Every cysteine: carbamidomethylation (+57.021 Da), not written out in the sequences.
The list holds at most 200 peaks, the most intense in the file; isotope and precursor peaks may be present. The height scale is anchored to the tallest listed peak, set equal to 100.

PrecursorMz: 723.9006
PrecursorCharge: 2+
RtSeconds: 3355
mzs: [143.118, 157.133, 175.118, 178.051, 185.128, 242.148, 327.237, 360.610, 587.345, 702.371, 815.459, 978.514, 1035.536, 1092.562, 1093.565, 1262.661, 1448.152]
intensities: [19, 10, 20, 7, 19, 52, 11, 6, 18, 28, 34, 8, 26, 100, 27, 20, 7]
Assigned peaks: 157.133 = a2 | 175.118 = y1 | 185.128 = b2 | 242.148 = b3 | 587.345 = y5 | 702.371 = y6 | 815.459 = y7 | 978.514 = y8 | 1035.536 = y9 | 1092.562 = y10 | 1093.565 = y10 M+1 | 1262.661 = y12
Proposed peptide: LAGLGGYLDALIDR (prob. 99%)
Molecular formula: C65H107N17O20 | Monoisotopic mass: 1445.7878 Da | Intensity explained: 88% | Bonds covered: 9 of 13 | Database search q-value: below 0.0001 | Protein match: DUF885 domain-containing protein (RAM_15115, A0A9R0NVR3) | Protein's organism: Amycolatopsis mediterranei | Observed mass: 1445.787 Da | Residues the ladder does not order: L1-A2, A10-D13

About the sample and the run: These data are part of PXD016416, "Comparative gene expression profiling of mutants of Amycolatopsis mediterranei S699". Sample organism: Amycolatopsis mediterranei S699. Experimental condition: material: cells. Proteins were digested with trypsin. The mass spectrometer was Q Exactive.